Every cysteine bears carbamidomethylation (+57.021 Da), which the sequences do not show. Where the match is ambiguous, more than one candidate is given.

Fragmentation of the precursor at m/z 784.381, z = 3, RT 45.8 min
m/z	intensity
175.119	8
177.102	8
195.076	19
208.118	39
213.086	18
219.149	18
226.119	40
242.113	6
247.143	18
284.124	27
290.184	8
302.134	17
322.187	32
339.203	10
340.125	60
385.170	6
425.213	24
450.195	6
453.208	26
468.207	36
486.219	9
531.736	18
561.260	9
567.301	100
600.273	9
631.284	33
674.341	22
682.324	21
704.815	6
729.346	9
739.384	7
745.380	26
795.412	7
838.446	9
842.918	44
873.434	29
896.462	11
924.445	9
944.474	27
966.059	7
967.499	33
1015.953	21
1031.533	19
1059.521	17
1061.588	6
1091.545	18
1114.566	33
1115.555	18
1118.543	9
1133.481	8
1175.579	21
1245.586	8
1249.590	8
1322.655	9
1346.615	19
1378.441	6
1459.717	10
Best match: (ac)-TSATTYPQLTGEYTIDPAHSR
Posterior probability: 90%
Mods: acetylation on the N-terminus
Source protein: YceI-like protein (RAM_22100, A0A9R0U9P0)
Order not fixed by the main ion series: T1-A3, P7-Q8, L9-T10, G11-E12, P17-S20
Peak annotations: 175.12: y1 | 213.09: b2-18 | 284.12: b3-18 | 302.13: b3 | 339.20: int PQL | 385.17: b4-18 | 486.22: b5-18 | 567.30: y5 | 682.32: y6 | 795.41: y7 | 842.92: y15^2+ | 896.46: y8 | 924.45: y16^2+ | 1059.52: y9 | 1245.59: y11 | 1459.72: y13

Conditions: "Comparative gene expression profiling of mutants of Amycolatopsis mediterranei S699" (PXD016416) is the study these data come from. This one is from Amycolatopsis mediterranei S699. Proteome profiling compares wild type Amycolatopsis mediterranei S699 with the mutant DCO#34, which produces 24-desmethylrifamycin B, at 42 h and 96 h of growth to study how rifamycin and its analog are made. A strain that does not produce the analog serves as negative control. Conditions of this sample: material: cells. enzyme=trypsin. Instrument = Q Exactive.